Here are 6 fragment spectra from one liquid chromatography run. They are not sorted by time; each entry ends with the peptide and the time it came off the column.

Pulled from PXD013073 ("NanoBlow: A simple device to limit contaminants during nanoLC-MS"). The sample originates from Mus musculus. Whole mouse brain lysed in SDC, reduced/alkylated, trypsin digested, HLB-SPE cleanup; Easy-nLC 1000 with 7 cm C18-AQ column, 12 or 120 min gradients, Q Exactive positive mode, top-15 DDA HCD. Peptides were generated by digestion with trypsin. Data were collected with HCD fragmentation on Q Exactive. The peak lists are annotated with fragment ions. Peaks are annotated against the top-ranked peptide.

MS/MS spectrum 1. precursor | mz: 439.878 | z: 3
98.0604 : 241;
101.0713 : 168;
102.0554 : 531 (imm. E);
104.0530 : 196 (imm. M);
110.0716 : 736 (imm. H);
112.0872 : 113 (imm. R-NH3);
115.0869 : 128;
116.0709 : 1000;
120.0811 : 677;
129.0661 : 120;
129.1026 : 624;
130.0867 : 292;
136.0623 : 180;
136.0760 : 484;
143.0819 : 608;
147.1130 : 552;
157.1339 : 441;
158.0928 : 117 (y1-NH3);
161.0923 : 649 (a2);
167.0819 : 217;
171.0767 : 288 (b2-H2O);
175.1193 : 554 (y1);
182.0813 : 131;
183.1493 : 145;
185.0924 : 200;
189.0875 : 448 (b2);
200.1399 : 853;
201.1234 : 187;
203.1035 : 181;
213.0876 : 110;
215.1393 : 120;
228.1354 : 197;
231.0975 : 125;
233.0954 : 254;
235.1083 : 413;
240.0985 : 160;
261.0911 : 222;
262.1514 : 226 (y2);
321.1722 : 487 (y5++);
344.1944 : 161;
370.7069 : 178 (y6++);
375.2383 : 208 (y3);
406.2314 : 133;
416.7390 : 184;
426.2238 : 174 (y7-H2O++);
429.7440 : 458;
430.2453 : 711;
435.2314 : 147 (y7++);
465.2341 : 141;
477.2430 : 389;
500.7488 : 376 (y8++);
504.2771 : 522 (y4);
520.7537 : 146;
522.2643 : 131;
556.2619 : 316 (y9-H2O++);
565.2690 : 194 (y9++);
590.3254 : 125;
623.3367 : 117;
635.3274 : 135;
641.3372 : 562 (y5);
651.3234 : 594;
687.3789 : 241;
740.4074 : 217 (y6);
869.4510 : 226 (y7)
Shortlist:
#1 STEMEVHELSR: confident, 99%
RT: 30.4 min

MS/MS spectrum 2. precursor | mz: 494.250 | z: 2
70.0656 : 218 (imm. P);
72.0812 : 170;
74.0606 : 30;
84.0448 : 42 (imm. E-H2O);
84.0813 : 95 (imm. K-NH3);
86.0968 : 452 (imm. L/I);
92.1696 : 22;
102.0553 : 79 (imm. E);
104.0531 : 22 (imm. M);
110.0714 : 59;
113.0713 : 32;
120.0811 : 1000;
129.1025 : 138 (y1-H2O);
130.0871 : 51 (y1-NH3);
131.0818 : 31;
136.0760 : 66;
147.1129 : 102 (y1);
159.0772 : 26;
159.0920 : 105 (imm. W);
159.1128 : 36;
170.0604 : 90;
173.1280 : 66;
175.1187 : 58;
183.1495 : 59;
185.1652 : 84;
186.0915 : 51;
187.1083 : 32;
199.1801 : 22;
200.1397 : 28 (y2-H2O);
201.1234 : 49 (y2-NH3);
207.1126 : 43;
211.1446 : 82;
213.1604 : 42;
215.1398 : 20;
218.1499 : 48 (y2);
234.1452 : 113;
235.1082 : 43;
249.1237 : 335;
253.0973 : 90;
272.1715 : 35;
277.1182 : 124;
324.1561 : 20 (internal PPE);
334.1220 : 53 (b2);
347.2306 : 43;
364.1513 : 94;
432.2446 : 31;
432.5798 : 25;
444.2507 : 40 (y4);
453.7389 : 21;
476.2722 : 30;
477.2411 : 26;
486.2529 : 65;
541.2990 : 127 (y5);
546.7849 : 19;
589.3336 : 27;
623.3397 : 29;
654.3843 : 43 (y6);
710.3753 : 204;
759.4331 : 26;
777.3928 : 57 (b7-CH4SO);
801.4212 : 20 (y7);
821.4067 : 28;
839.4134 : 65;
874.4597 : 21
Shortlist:
#1 WM[Oxidation]IPPEAK: probable, 90%
Probable second peptide in the scan: FESFEISK, 2+, precursor 493.75. Ions: 234.15 (y2), 277.12 (b2), 347.23 (y3), 364.15 (b3), 476.27 (y4), 623.34 (y5), 710.38 (y6), 839.41 (y7)
RT: 47.2 min

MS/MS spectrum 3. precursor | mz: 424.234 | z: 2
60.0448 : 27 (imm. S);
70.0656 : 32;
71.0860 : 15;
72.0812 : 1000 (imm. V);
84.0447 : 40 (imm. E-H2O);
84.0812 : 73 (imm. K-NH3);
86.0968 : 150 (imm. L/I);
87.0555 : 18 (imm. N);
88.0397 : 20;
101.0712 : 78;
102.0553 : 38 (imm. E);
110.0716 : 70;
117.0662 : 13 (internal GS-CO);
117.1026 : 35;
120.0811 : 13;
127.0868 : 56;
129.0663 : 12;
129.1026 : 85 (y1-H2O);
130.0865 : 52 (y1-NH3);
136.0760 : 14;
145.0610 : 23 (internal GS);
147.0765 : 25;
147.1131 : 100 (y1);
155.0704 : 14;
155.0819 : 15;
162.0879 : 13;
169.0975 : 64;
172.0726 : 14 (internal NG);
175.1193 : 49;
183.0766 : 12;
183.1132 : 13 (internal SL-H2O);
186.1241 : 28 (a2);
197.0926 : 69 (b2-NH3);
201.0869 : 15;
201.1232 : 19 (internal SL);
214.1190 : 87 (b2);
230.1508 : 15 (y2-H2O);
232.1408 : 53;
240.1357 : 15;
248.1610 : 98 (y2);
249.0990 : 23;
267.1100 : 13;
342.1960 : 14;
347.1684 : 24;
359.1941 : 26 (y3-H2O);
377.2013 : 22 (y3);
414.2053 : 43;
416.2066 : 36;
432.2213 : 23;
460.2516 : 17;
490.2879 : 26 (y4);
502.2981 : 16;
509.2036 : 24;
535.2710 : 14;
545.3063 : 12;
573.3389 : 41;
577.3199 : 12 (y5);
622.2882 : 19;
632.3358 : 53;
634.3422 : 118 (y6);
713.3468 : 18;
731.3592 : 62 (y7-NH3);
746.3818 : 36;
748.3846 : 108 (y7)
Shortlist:
#1 VNGSLETK: confident, 99%
RT: 13.1 min

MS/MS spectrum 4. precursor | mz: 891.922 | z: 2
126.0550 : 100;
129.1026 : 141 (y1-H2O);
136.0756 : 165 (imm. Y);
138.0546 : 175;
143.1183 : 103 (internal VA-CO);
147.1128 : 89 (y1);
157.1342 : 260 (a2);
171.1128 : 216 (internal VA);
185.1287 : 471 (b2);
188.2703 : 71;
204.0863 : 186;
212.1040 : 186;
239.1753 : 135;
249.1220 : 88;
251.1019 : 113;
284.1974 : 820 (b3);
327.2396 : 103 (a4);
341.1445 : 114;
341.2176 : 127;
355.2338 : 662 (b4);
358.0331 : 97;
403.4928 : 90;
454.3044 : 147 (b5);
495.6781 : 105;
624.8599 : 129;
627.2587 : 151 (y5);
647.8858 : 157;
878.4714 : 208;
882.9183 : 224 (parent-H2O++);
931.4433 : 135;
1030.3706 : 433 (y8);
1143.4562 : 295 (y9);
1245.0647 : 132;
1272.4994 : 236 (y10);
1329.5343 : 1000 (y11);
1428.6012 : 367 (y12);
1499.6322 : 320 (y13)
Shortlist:
#1 ALVAVGEIC[Carbamidomethyl]QDYDSDK: confident, 99%
RT: 61.1 min

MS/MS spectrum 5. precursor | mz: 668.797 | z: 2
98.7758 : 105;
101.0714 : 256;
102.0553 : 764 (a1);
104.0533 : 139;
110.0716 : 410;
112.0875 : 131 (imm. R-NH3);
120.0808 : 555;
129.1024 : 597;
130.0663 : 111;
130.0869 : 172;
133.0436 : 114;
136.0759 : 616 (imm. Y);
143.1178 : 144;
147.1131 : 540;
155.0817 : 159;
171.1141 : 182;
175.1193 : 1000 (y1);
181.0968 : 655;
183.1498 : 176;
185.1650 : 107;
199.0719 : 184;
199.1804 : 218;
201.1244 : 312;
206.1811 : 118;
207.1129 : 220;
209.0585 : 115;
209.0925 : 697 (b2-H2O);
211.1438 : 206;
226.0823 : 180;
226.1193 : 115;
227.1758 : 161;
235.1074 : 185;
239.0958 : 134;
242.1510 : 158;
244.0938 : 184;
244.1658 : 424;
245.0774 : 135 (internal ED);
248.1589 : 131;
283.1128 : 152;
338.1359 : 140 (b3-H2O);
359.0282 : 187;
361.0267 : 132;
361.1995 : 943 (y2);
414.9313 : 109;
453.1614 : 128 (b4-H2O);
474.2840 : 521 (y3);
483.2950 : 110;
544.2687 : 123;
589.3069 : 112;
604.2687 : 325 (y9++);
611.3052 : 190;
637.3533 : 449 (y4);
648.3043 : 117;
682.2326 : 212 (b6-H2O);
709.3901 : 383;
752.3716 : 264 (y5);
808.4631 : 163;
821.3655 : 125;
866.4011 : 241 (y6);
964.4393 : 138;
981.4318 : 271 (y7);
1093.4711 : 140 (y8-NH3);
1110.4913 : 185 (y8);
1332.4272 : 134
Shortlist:
#1 EPEDNDYLWR: confident, 99%
RT: 50.2 min

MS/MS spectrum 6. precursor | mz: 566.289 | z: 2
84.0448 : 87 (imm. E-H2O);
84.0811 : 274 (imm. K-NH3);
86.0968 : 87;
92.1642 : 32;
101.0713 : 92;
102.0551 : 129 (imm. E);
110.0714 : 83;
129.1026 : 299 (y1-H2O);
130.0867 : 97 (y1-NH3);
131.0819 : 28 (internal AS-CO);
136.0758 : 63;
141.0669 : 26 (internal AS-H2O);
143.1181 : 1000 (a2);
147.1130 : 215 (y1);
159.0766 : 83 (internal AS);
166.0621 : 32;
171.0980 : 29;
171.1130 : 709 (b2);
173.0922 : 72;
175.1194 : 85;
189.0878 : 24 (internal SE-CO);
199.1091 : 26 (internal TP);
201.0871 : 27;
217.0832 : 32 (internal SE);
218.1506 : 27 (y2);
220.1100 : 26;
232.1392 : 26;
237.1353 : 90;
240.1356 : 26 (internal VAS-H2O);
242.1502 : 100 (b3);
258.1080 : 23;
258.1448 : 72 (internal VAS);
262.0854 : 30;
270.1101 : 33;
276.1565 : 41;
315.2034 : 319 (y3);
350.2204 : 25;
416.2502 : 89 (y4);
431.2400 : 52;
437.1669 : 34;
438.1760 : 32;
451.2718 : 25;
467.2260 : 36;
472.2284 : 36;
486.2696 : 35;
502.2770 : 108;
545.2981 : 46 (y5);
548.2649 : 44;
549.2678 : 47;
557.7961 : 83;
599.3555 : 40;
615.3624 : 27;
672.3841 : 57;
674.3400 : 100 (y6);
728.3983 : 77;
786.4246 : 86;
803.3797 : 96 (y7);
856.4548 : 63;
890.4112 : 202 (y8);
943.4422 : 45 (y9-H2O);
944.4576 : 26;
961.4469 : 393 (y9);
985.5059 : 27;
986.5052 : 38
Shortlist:
#1 AVASEEETPAK: probable, 90%
Probable second peptide in the scan: AEM[Oxidation]NGLAAQGR, 2+, precursor 567.27. Ions: 175.12 (y1), 201.09 (b2), 232.14 (y2), 431.24 (y4), 502.28 (y5), 615.36 (y6), 672.38 (y7), 786.42 (y8)
RT: 15.5 min